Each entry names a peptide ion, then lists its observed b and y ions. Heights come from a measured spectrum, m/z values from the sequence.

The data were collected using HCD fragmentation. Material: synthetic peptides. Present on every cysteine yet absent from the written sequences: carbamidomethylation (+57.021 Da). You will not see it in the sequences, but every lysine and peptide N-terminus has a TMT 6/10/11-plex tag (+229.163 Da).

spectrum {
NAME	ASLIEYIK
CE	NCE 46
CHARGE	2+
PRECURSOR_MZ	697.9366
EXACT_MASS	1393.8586
| idx | m/z | Abund | annotation |
| ---: | ---: | ---: | ---: |
| 1 | 301.207 | 500 | b1 |
| 2 | 376.276 | 470 | y1 |
| 3 | 388.239 | 999 | b2 |
| 4 | 489.360 | 190 | y2 |
| 5 | 501.323 | 789 | b3 |
| 6 | 614.407 | 390 | b4 |
| 7 | 652.423 | 150 | y3 |
| 8 | 743.450 | 490 | b5 |
| 9 | 781.466 | 90 | y4 |
| 10 | 894.550 | 30 | y5 |
| 11 | 906.513 | 80 | b6 |
}

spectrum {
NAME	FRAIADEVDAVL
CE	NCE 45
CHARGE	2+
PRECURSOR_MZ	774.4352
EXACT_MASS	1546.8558
| idx | m/z | Abund | annotation |
| ---: | ---: | ---: | ---: |
| 1 | 132.102 | 30 | y1 |
| 2 | 231.170 | 40 | y2 |
| 3 | 377.239 | 50 | b1 |
| 4 | 452.266 | 999 | b6++ |
| 5 | 516.303 | 110 | y5 |
| 6 | 516.787 | 360 | b7++ |
| 7 | 533.340 | 50 | b2 |
| 8 | 566.322 | 80 | b8++ |
| 9 | 604.377 | 20 | b3 |
| 10 | 623.835 | 470 | b9++ |
| 11 | 659.354 | 10 | b10++ |
| 12 | 717.461 | 20 | b4 |
| 13 | 788.498 | 40 | b5 |
| 14 | 903.525 | 300 | b6 |
| 15 | 1015.531 | 60 | y10 |
| 16 | 1032.568 | 90 | b7 |
| 17 | 1131.636 | 10 | b8 |
| 18 | 1246.663 | 120 | b9 |
}

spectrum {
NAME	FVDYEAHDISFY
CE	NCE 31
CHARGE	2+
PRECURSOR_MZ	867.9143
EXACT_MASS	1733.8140
| idx | m/z | Abund | annotation |
| ---: | ---: | ---: | ---: |
| 1 | 329.150 | 10 | y2 |
| 2 | 377.239 | 20 | b1 |
| 3 | 476.307 | 20 | b2 |
| 4 | 546.272 | 110 | b7++ |
| 5 | 591.334 | 120 | b3 |
| 6 | 603.785 | 999 | b8++ |
| 7 | 660.327 | 130 | b9++ |
| 8 | 703.843 | 130 | b10++ |
| 9 | 754.397 | 60 | b4 |
| 10 | 777.377 | 20 | b11++ |
| 11 | 781.352 | 10 | y6 |
| 12 | 883.440 | 200 | b5 |
| 13 | 954.477 | 300 | b6 |
| 14 | 1091.536 | 20 | b7 |
| 15 | 1206.563 | 20 | b8 |
}

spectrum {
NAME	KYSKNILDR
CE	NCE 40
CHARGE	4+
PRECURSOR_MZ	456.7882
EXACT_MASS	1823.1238
| idx | m/z | Abund | annotation |
| ---: | ---: | ---: | ---: |
| 1 | 175.119 | 999 | y1 |
| 2 | 290.146 | 50 | y2 |
| 3 | 294.218 | 60 | b1++ |
| 4 | 375.749 | 30 | b2++ |
| 5 | 398.932 | 70 | b4+++ |
| 6 | 403.230 | 80 | y3 |
| 7 | 419.265 | 30 | b3++ |
| 8 | 436.946 | 350 | b5+++ |
| 9 | 474.641 | 150 | b6+++ |
| 10 | 494.311 | 30 | y6++ |
| 11 | 512.336 | 50 | b7+++ |
| 12 | 516.314 | 50 | y4 |
| 13 | 537.827 | 50 | y7++ |
| 14 | 550.678 | 250 | b8+++ |
| 15 | 587.428 | 20 | b1 |
| 16 | 630.357 | 40 | y5 |
| 17 | 654.916 | 30 | b5++ |
}

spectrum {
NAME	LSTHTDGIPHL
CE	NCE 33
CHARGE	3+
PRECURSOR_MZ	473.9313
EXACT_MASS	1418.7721
| idx | m/z | Abund | annotation |
| ---: | ---: | ---: | ---: |
| 1 | 132.102 | 50 | y1 |
| 2 | 269.161 | 160 | y2 |
| 3 | 334.700 | 100 | b4++ |
| 4 | 343.254 | 70 | b1 |
| 5 | 366.214 | 350 | y3 |
| 6 | 385.224 | 90 | b5++ |
| 7 | 430.286 | 70 | b2 |
| 8 | 442.737 | 110 | b6++ |
| 9 | 471.248 | 669 | b7++ |
| 10 | 527.790 | 310 | b8++ |
| 11 | 531.334 | 280 | b3 |
| 12 | 536.319 | 30 | y5 |
| 13 | 539.270 | 999 | y10++ |
| 14 | 576.317 | 170 | b9++ |
| 15 | 644.846 | 20 | b10++ |
| 16 | 651.346 | 50 | y6 |
| 17 | 668.393 | 30 | b4 |
| 18 | 752.394 | 50 | y7 |
| 19 | 1054.573 | 20 | b8 |
}

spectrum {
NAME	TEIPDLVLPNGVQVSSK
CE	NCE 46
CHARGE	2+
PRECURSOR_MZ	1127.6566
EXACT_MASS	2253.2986
| idx | m/z | Abund | annotation |
| ---: | ---: | ---: | ---: |
| 1 | 331.218 | 330 | b1 |
| 2 | 376.276 | 90 | y1 |
| 3 | 460.260 | 999 | b2 |
| 4 | 463.308 | 80 | y2 |
| 5 | 550.340 | 120 | y3 |
| 6 | 573.345 | 270 | b3 |
| 7 | 649.408 | 50 | y4 |
| 8 | 670.397 | 10 | b4 |
| 9 | 777.467 | 30 | y5 |
| 10 | 785.424 | 350 | b5 |
| 11 | 898.508 | 90 | b6 |
| 12 | 933.557 | 10 | y7 |
| 13 | 997.577 | 30 | b7 |
| 14 | 1144.652 | 20 | y9 |
}

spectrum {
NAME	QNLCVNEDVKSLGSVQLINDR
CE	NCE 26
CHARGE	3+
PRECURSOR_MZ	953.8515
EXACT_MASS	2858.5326
| idx | m/z | Abund | annotation |
| ---: | ---: | ---: | ---: |
| 1 | 175.119 | 637 | y1 |
| 2 | 290.146 | 29 | y2 |
| 3 | 358.229 | 188 | b1 |
| 4 | 404.189 | 87 | y3 |
| 5 | 472.272 | 87 | b2 |
| 6 | 517.273 | 58 | y4 |
| 7 | 585.356 | 116 | b3 |
| 8 | 630.357 | 58 | y5 |
| 9 | 745.386 | 72 | b4 |
| 10 | 758.416 | 58 | y6 |
| 11 | 779.959 | 116 | y12++ |
| 12 | 829.494 | 999 | y13++ |
| 13 | 844.455 | 101 | b5 |
| 14 | 857.484 | 43 | y7 |
| 15 | 873.466 | 101 | b11++ |
| 16 | 887.007 | 159 | y14++ |
| 17 | 930.008 | 232 | b12++ |
| 18 | 944.516 | 130 | y8 |
| 19 | 951.528 | 43 | y15++ |
| 20 | 958.498 | 116 | b6 |
| 21 | 1001.537 | 174 | y9 |
| 22 | 1002.035 | 87 | b14++ |
| 23 | 1008.550 | 58 | y16++ |
| 24 | 1051.569 | 101 | b15++ |
| 25 | 1058.084 | 43 | y17++ |
| 26 | 1087.540 | 58 | b7 |
| 27 | 1114.621 | 72 | y10 |
| 28 | 1115.599 | 174 | b16++ |
| 29 | 1138.099 | 101 | y18++ |
| 30 | 1172.141 | 101 | b17++ |
| 31 | 1194.641 | 58 | y19++ |
| 32 | 1201.654 | 130 | y11 |
| 33 | 1202.567 | 405 | b8 |
| 34 | 1228.683 | 87 | b18++ |
| 35 | 1251.663 | 130 | y20++ |
| 36 | 1301.636 | 43 | b9 |
| 37 | 1343.218 | 333 | b20++ |
}